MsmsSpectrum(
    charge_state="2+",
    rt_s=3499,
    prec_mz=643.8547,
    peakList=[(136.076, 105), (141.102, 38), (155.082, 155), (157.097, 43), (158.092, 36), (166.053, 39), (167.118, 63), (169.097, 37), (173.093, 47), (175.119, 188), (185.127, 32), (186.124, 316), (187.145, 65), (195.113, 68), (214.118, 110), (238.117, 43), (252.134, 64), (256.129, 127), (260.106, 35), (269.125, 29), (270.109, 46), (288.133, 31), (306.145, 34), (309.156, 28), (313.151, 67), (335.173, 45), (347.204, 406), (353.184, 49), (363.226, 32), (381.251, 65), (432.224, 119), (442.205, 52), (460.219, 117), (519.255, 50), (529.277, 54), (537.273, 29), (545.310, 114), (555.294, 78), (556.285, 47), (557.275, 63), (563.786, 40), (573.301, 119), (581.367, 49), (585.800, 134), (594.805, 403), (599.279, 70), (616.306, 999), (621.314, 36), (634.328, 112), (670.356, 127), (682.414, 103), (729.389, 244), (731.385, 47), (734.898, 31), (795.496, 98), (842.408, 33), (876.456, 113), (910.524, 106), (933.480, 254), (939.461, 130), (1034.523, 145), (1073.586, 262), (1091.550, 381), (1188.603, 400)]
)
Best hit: NVYDLTSIPVR[Label:13C(6)15N(4)]
How sure: 90%
Explained intensity: 17% | Bond coverage: 7 of 10 | From protein: FAS-associated factor 1 (FAF1, Q9UNN5) | Neutral mass: 1285.695 Da | Stretches of unproven order: N1-V2, S7-I8, P9-V10
Peak labels:
- imm. Y, 136.076
- y1-H2O, 167.118
- y1, 185.127
- a2, 186.124
- b2, 214.118
- y3, 381.251
- y5, 581.367
- y6, 682.414
- y7, 795.496
- y8, 910.524
- y9, 1073.586

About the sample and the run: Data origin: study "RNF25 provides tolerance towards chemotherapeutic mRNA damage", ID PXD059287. The sample was taken from Homo sapiens. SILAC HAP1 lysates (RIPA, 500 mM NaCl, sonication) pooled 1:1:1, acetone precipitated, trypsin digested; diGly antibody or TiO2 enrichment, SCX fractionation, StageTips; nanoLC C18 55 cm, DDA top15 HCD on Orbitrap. Sample conditions: strain: HAP1; material: cells; dose: 5 µM; time: 4 hours; extract: diGly (ubiquitin remnant) peptide enrichment. Proteins were cut into peptides with trypsin. Instrument: Q Exactive Plus; fragmentation: HCD.